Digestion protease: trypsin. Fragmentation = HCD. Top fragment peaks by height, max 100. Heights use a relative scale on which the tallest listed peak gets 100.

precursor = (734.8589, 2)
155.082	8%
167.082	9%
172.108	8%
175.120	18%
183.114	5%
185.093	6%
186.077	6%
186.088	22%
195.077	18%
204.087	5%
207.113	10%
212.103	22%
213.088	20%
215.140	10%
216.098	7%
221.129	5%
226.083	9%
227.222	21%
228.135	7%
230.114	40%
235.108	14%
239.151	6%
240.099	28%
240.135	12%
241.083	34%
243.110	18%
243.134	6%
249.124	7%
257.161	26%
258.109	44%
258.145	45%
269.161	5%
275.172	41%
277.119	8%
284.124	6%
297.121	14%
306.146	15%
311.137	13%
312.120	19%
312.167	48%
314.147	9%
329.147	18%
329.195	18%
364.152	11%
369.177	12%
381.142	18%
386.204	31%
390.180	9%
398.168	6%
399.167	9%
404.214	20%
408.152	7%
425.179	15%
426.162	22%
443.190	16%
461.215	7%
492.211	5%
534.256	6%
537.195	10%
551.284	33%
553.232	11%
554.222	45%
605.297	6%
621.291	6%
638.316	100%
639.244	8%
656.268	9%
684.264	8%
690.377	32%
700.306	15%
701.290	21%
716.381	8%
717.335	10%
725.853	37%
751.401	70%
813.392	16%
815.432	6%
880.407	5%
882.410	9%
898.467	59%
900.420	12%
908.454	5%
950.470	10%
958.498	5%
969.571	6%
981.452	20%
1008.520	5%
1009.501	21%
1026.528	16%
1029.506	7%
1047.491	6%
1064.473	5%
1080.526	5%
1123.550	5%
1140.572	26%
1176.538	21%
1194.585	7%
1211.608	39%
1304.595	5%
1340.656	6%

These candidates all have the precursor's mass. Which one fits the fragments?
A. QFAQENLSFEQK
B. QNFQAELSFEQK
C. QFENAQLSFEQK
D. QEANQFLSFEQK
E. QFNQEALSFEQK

Result: D, QEANQFLSFEQK. Per candidate, the matched b and y ions number 6 for A, 8 for B, 6 for C, 13 for D and 7 for E.

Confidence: 99%
Peak identities:
| m/z | ion |
|---|---|
| 186.088 | internal-AN |
| 207.113 | internal-SF-CO |
| 230.114 | a2 |
| 235.108 | internal-SF |
| 240.099 | b2-H2O |
| 241.083 | b2-NH3 |
| 243.110 | internal-NQ |
| 249.124 | internal-FE-CO |
| 257.161 | y2-H2O |
| 258.109 | b2 |
| 258.145 | y2-NH3 |
| 275.172 | y2 |
| 277.119 | internal-FE |
| 311.137 | b3-H2O |
| 312.120 | b3-NH3 |
| 314.147 | internal-ANQ |
| 329.147 | b3 |
| 364.152 | internal-SFE |
| 386.204 | y3-H2O |
| 390.180 | internal-NQF |
| 404.214 | y3 |
| 425.179 | b4-H2O |
| 426.162 | b4-NH3 |
| 443.190 | b4 |
| 461.215 | internal-ANQF |
| 492.211 | internal-SFEQ |
| 534.256 | y4-NH3 |
| 551.284 | y4 |
| 553.232 | b5-H2O |
| 554.222 | b5-NH3 |
| 621.291 | y5-NH3 |
| 638.316 | y5 |
| 700.306 | b6-H2O |
| 701.290 | b6-NH3 |
| 725.853 | p-H2O++ |
| 751.401 | y6 |
| 813.392 | b7-H2O |
| 898.467 | y7 |
| 900.420 | b8-H2O |
| 1008.520 | y8-H2O |
| 1009.501 | y8-NH3 |
| 1026.528 | y8 |
| 1047.491 | b9-H2O |
| 1123.550 | y9-NH3 |
| 1140.572 | y9 |
| 1176.538 | b10-H2O |
| 1194.585 | y10-NH3 |
| 1211.608 | y10 |
| 1304.595 | b11-H2O |
| 1340.656 | y11 |